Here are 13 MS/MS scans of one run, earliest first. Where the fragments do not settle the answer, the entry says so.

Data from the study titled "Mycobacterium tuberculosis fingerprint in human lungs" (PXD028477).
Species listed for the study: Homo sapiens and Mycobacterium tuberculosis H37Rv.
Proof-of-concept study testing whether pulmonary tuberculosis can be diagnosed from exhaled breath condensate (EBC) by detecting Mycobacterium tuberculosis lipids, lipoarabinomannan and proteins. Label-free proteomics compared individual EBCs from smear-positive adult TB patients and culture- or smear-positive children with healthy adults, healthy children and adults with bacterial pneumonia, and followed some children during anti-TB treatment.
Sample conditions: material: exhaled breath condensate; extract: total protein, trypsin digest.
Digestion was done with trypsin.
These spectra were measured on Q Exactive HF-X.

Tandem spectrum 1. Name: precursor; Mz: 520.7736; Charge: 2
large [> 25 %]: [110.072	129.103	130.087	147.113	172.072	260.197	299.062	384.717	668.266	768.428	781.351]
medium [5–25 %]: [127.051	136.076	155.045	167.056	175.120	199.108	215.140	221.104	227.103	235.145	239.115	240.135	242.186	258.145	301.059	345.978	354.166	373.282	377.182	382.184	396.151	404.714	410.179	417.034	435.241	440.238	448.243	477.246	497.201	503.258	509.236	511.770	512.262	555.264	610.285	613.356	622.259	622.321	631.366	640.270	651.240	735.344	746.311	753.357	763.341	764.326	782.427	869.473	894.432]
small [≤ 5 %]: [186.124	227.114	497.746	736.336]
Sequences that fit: {"GNTHT[Formyl]EILK": "85%"}
Calculated mass: 1039.5298 Da
Backbone bonds with an ion: 6 of 8
Species: Bos taurus
Precursor neutral mass: 1039.533 Da
Stretches of unproven order: G1-N2, T5-E6
Assignments:
- 147.113: y1
- 260.197: y2
- 373.282: y3
- 631.366: y5
- 768.428: y6
- 384.717: y6^2
- 869.473: y7
- 435.241: y7^2
- 172.072: b2
- 410.179: b4
- 668.266: b6
- 781.351: b7
- 894.432: b8
- 129.103: y1-H2O
- 130.087: y1-NH3
- 242.186: y2-H2O
- 613.356: y5-H2O
- 155.045: b2-NH3
- 651.240: b6-NH3
- 763.341: b7-H2O
- 764.326: b7-NH3
- 382.184: a4
- 640.270: a6
- 753.357: a7
- 511.770: precursor-H2O^2
- 512.262: precursor-NH3^2
- 221.104: internal TH-H2O
- 239.115: internal TH
- 396.151: internal HT[Formyl]E
- 497.201: internal THT[Formyl]E
- 509.236: internal HT[Formyl]EI
- 110.072: Imm-H

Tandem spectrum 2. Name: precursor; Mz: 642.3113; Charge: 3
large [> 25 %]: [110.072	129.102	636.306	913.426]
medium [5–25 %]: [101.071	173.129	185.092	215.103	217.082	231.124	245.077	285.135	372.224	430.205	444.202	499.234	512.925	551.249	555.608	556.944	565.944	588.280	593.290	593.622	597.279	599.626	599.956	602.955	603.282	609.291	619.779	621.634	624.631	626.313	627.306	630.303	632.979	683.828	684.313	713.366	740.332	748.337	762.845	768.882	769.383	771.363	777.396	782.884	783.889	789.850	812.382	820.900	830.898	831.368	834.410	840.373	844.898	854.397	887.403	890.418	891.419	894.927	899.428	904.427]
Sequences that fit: {"HTTERDFHVDEQT[Dehydrated]TVK": "30%"}
Precursor neutral mass: 1923.912 Da
Assignments:
- 593.290: y10^2
- 740.332: b6
- 887.403: b7
- 444.202: b7^2
- 619.779: b10^2
- 684.313: b11^2
- 748.337: b12^2
- 789.850: b13^2
- 840.373: b14^2
- 129.102: y1-H2O
- 831.368: b14-H2O^2
- 636.306: precursor-H2O^3
- 101.071: Imm-Q
- 110.072: Imm-H

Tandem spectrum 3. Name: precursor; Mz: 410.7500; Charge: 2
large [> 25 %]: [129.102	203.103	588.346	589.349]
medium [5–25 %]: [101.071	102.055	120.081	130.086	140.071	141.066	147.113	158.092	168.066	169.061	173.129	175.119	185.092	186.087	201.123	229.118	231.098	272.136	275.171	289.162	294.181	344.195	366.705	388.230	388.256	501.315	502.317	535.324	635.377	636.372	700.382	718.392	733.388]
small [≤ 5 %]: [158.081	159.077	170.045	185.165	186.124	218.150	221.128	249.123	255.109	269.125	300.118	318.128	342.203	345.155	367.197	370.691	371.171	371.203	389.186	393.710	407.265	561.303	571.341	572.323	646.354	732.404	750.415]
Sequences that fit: no reliable match
Precursor neutral mass: 819.485 Da

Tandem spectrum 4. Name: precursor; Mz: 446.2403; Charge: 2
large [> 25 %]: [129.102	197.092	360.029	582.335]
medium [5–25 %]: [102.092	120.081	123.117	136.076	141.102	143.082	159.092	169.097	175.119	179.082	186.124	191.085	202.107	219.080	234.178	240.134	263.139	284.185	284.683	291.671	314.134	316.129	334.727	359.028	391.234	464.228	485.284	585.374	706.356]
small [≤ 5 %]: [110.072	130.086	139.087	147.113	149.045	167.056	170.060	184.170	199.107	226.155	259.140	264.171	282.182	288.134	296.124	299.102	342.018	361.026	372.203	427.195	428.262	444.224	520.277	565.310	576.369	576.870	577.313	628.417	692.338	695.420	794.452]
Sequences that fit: {"GKWEKPF": "35%"}
Precursor neutral mass: 890.466 Da
Assignments:
- 263.139: y2
- 391.234: y3
- 520.277: y4
- 706.356: y5
- 186.124: b2
- 372.203: b3
- 169.097: b2-NH3
- 120.081: Imm-F
- 159.092: Imm-W

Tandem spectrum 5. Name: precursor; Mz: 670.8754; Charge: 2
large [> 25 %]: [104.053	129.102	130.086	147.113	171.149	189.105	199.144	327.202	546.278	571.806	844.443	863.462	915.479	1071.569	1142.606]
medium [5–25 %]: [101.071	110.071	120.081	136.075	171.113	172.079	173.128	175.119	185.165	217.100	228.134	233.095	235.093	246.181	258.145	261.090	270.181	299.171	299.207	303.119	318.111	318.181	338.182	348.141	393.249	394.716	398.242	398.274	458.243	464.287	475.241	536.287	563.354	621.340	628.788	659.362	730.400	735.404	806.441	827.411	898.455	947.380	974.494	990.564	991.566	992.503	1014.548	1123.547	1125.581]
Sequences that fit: {"VVAGVANALAHRY": "99%"}
Calculated mass: 1339.7361 Da
Backbone bonds with an ion: 11 of 12
Species: Bos taurus
Precursor neutral mass: 1339.736 Da
Stretches of unproven order: R12-Y13
Assignments:
- 338.182: y2
- 475.241: y3
- 546.278: y4
- 659.362: y5
- 730.400: y6
- 844.443: y7
- 915.479: y8
- 458.243: y8^2
- 1014.548: y9
- 1071.569: y10
- 536.287: y10^2
- 1142.606: y11
- 571.806: y11^2
- 621.340: y12^2
- 199.144: b2
- 270.181: b3
- 327.202: b4
- 827.411: y7-NH3
- 898.455: y8-NH3
- 1125.581: y11-NH3
- 171.149: a2
- 299.207: a4
- 171.113: internal VA
- 228.134: internal VAG
- 299.171: internal NAL
- 110.071: Imm-H
- 136.075: Imm-Y

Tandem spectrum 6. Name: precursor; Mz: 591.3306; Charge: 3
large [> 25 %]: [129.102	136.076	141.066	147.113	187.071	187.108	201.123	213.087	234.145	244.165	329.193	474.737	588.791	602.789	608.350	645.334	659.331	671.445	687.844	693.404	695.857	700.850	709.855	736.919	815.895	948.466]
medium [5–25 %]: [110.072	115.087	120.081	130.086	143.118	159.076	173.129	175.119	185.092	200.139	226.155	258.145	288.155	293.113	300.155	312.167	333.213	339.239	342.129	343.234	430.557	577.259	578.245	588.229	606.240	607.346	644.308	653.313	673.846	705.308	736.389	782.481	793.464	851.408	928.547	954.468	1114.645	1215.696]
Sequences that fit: {"ADLSGITK[Carboxymethyl]EQPLKVSK": "75%"}
Precursor neutral mass: 1770.970 Da
Assignments:
- 147.113: y1
- 234.145: y2
- 333.213: y3
- 671.445: y6
- 928.547: y8
- 1114.645: y9
- 1215.696: y10
- 608.350: y10^2
- 693.404: y12^2
- 736.919: y13^2
- 793.464: y14^2
- 187.071: b2
- 300.155: b3
- 129.102: y1-H2O
- 130.086: y1-NH3
- 782.481: y7-NH3
- 159.076: a2
- 258.145: internal LSG
- 339.239: internal PLK

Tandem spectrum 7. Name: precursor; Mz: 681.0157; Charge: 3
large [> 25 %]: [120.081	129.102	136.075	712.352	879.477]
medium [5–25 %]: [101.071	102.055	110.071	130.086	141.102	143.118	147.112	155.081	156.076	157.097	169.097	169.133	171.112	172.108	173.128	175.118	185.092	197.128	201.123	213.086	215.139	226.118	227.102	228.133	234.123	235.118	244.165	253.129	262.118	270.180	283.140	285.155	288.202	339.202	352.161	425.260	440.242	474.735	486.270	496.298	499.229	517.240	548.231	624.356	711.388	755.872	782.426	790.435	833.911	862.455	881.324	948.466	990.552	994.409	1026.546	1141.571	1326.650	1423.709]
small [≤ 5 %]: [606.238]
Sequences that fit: {"VGLNFSPGQS[Formyl]FPASQAHLR": "90%"}
Calculated mass: 2040.0177 Da
Backbone bonds with an ion: 15 of 18
Species: Bos taurus
Precursor neutral mass: 2040.025 Da
Stretches of unproven order: V1-G2, N4-F5, G8-Q9
Assignments:
- 175.118: y1
- 288.202: y2
- 425.260: y3
- 496.298: y4
- 624.356: y5
- 711.388: y6
- 782.426: y7
- 879.477: y8
- 440.242: y8^2
- 1026.546: y9
- 1141.571: y10
- 1326.650: y12
- 1423.709: y13
- 712.352: y13^2
- 755.872: y14^2
- 157.097: b2
- 270.180: b3
- 862.455: y8-NH3
- 129.102: a2
- 141.102: internal PA-CO
- 143.118: internal GL-CO
- 155.081: internal PG
- 169.097: internal PA
- 171.112: internal GL
- 185.092: internal SP
- 228.133: internal LN
- 234.123: internal NF-CO
- 262.118: internal NF
- 283.140: internal PGQ
- 285.155: internal GLN
- 101.071: Imm-Q
- 110.071: Imm-H
- 120.081: Imm-F

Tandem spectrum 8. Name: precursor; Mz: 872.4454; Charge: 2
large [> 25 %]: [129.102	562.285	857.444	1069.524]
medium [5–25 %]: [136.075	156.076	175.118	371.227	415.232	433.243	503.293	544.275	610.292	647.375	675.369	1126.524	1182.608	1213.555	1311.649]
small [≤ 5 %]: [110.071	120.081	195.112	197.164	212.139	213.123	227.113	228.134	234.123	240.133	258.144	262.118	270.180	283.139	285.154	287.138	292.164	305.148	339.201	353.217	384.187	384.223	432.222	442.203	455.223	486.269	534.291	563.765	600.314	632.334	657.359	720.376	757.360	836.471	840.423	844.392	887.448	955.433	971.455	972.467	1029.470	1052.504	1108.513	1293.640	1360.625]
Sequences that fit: {"[Formyl]-LYKELPDPQESIQR": "85%"}
Calculated mass: 1742.8839 Da
Backbone bonds with an ion: 9 of 13
Species: Bos taurus
Precursor neutral mass: 1742.876 Da
Stretches of unproven order: L1-Y2, P8-Q9, S11-Q13
Assignments:
- 175.118: y1
- 503.293: y4
- 632.334: y5
- 857.444: y7
- 972.467: y8
- 1069.524: y9
- 1182.608: y10
- 1311.649: y11
- 720.376: y12^2
- 305.148: b2
- 433.243: b3
- 562.285: b4
- 675.369: b5
- 887.448: b7
- 486.269: y4-NH3
- 840.423: y7-NH3
- 1052.504: y9-NH3
- 1293.640: y11-H2O
- 287.138: b2-H2O
- 415.232: b3-H2O
- 544.275: b4-H2O
- 657.359: b5-H2O
- 534.291: a4
- 647.375: a5
- 240.133: internal KE-H2O
- 258.144: internal KE
- 292.164: internal YK
- 353.217: internal KEL-H2O
- 371.227: internal KEL
- 136.075: Imm-Y

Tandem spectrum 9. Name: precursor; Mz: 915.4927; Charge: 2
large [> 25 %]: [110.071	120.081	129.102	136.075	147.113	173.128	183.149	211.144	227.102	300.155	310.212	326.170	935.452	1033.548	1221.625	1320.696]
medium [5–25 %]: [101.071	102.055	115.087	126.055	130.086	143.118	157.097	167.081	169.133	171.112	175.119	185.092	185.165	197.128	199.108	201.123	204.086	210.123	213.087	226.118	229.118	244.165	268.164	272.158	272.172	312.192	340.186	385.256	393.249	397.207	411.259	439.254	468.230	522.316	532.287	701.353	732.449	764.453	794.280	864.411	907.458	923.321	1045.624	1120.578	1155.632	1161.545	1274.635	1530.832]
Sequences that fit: {"[Formyl]-TGIPIVTSPYQIHFTK": "40%", "T[Formyl]GIPIVTSPYQIHFTK": "25%"}
Precursor neutral mass: 1828.971 Da
Assignments (first sequence):
- 147.113: y1
- 532.287: y4
- 1033.548: y8
- 1120.578: y9
- 1221.625: y10
- 1320.696: y11
- 1530.832: y13
- 300.155: b3
- 397.207: b4
- 129.102: y1-H2O
- 130.086: y1-NH3
- 102.055: a1
- 272.158: a3
- 268.164: internal GIP
- 310.212: internal PIV
- 411.259: internal PIVT
- 101.071: Imm-Q
- 110.071: Imm-H
- 120.081: Imm-F
- 136.075: Imm-Y

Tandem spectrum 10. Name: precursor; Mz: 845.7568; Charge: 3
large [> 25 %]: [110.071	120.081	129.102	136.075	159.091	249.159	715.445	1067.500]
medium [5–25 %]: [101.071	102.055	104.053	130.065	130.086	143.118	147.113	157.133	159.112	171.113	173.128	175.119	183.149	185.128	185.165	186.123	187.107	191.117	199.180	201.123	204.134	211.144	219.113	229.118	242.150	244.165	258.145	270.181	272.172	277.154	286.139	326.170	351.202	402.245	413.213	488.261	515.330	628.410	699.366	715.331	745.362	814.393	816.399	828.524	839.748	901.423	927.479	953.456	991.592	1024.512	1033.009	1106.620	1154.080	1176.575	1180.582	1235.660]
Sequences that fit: {"[Formyl]-TVGGKEDVIWELLNHAQEHFGK": "65%", "T[Formyl]VGGKEDVIWELLNHAQEHFGK": "15%"}
Precursor neutral mass: 2534.249 Da
Assignments (first sequence):
- 147.113: y1
- 204.134: y2
- 351.202: y3
- 488.261: y4
- 745.362: y6
- 816.399: y7
- 953.456: y8
- 1067.500: y9
- 1180.582: y10
- 1033.009: y17^2
- 1154.080: y20^2
- 229.118: b2
- 286.139: b3
- 715.331: b7
- 814.393: b8
- 927.479: b9
- 1024.512: b18^2
- 129.102: y1-H2O
- 130.086: y1-NH3
- 186.123: y2-H2O
- 187.107: y2-NH3
- 102.055: a1
- 201.123: a2
- 258.145: a3
- 839.748: precursor-H2O^3
- 101.071: Imm-Q
- 110.071: Imm-H
- 120.081: Imm-F
- 159.091: Imm-W

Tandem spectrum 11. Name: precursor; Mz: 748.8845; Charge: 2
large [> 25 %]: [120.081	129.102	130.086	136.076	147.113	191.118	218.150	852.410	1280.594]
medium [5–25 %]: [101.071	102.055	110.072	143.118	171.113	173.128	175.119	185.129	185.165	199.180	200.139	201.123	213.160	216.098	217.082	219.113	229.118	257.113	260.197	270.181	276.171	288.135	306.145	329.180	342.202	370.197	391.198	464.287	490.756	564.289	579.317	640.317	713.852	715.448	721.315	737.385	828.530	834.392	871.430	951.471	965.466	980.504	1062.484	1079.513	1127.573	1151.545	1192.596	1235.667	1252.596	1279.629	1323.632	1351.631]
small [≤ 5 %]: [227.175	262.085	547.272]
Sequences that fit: {"[Formyl]-DLLFKDSADGFLK": "85%"}
Calculated mass: 1495.7559 Da
Backbone bonds with an ion: 9 of 12
Species: Bos taurus
Precursor neutral mass: 1495.754 Da
Stretches of unproven order: D1-L2, S7-A8, G10-F11
Assignments:
- 147.113: y1
- 260.197: y2
- 464.287: y4
- 579.317: y5
- 737.385: y7
- 852.410: y8
- 980.504: y9
- 490.756: y9^2
- 1127.573: y10
- 564.289: y10^2
- 257.113: b2
- 370.197: b3
- 129.102: y1-H2O
- 130.086: y1-NH3
- 834.392: y8-H2O
- 229.118: a2
- 342.202: a3
- 391.198: internal FKD
- 120.081: Imm-F

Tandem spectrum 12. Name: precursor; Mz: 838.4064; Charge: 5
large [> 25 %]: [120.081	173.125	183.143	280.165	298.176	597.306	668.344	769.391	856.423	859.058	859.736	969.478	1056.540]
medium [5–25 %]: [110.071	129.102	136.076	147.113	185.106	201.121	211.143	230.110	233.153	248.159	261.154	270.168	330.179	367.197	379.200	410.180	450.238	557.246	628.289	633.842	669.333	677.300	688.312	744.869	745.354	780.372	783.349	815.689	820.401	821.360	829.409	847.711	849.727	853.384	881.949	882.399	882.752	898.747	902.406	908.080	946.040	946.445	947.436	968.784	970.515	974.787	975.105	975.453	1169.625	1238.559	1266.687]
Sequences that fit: {"ANSHFATAFYQHLADSKNNNDN[Deamidated]IFLSPLSISTAFAMTK": "25%", "ANSHFATAFYQHLADSKNNN[Deamidated]DNIFLSPLSISTAFAMTK": "20%", "ANSHFATAFYQHLADSKN[Deamidated]NNDNIFLSPLSISTAFAMTK": "20%", "ANSHFATAFYQHLADSKNN[Deamidated]NDNIFLSPLSISTAFAMTK": "20%"}
Species: Bos taurus
Precursor neutral mass: 4186.996 Da
Assignments (first sequence):
- 147.113: y1
- 248.159: y2
- 379.200: y3
- 450.238: y4
- 597.306: y5
- 668.344: y6
- 769.391: y7
- 856.423: y8
- 1056.540: y10
- 1169.625: y11
- 1266.687: y12
- 633.842: y12^2
- 410.180: b4
- 557.246: b5
- 628.289: b6
- 947.436: b9
- 1238.559: b11
- 688.312: b12^2
- 780.372: b14^2
- 821.360: b22^3
- 859.058: b23^3
- 908.080: b24^3
- 974.787: b26^3
- 129.102: y1-H2O
- 783.349: b8-NH3
- 211.143: internal PL
- 280.165: internal LSP-H2O
- 298.176: internal LSP
- 330.179: internal SKN
- 110.071: Imm-H
- 120.081: Imm-F
- 136.076: Imm-Y

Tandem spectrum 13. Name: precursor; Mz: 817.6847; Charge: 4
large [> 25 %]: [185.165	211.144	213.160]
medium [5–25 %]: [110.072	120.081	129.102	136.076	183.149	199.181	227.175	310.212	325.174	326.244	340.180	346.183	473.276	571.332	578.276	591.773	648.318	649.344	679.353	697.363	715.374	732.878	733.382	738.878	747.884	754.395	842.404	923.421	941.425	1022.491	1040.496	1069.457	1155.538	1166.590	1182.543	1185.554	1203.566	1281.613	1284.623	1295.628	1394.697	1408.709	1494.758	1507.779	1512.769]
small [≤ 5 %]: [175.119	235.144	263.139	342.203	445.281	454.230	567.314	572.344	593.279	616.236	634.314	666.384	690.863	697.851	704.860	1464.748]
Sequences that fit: {"IVLLDESFHPLNELVPLVYVEDPK[Hex]GNR": "40%"}
Precursor neutral mass: 3266.710 Da
Assignments:
- 175.119: y1
- 346.183: y3
- 733.382: y5
- 213.160: b2
- 326.244: b3
- 1507.779: b13
- 754.395: b13^2
- 185.165: a2
- 310.212: internal LVP
- 342.203: internal LLD
- 454.230: internal PLNE
- 473.276: internal PLVY
- 567.314: internal PLNEL
- 572.344: internal PLVYV
- 666.384: internal PLNELV
- 110.072: Imm-H
- 120.081: Imm-F
- 136.076: Imm-Y